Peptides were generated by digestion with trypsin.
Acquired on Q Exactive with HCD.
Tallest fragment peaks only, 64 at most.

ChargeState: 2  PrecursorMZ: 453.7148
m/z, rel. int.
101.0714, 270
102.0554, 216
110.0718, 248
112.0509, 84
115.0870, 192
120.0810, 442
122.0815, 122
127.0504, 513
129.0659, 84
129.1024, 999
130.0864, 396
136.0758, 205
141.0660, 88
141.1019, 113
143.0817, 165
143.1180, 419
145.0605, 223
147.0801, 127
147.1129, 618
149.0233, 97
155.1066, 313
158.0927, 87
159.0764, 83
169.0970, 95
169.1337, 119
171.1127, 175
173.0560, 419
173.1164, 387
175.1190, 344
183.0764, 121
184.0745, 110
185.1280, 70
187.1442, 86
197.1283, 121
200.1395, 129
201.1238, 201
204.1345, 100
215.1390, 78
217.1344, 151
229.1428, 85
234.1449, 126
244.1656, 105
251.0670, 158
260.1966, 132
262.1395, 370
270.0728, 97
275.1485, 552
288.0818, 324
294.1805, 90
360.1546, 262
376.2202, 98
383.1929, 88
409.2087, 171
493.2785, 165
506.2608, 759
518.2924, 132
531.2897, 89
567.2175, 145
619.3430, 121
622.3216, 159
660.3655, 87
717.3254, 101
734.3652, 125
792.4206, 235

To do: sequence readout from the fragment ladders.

Neutral precursor mass: 905.415 Da, from m/z 453.7148 at charge 2+.

y ions, from the C-terminus, starting at water plus a proton (19.018):
y1 147.1129: +128.0951 = K
y2 262.1395: +115.0266 = D
y3 409.2087: +147.0692 = F
y4 506.2608: +97.0521 = P
y5 619.3430: +113.0822 = L/I
y6 734.3652: +115.0222 = D
Remainder from the last y ion to MH+: 172.06 = a gap consistent with D + G

Start at 1.007 (a proton) and follow the b series from the N-terminus:
b2 173.0560: +172.0487 = a gap consistent with D + G
b3 288.0818: +115.0258 = D

Together the steps give [172.0487 Da]DLPFDK, with each open stretch written as its mass. L = Leu or Ile.

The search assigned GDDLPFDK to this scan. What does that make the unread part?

- GD: calculated 172.048, observed 172.0487
Whole peptide: calculated 905.413 Da, measured 905.415.

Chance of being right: 99%
Assignments:
- imm. F, 120.0810
- y1-H2O, 129.1024
- y1-NH3, 130.0864
- a2, 145.0605
- y1, 147.1129
- b2, 173.0560
- y2, 262.1395
- b3-H2O, 270.0728
- b3, 288.0818
- int(PFD), 360.1546
- y3, 409.2087
- y4, 506.2608
- y5, 619.3430
- y6, 734.3652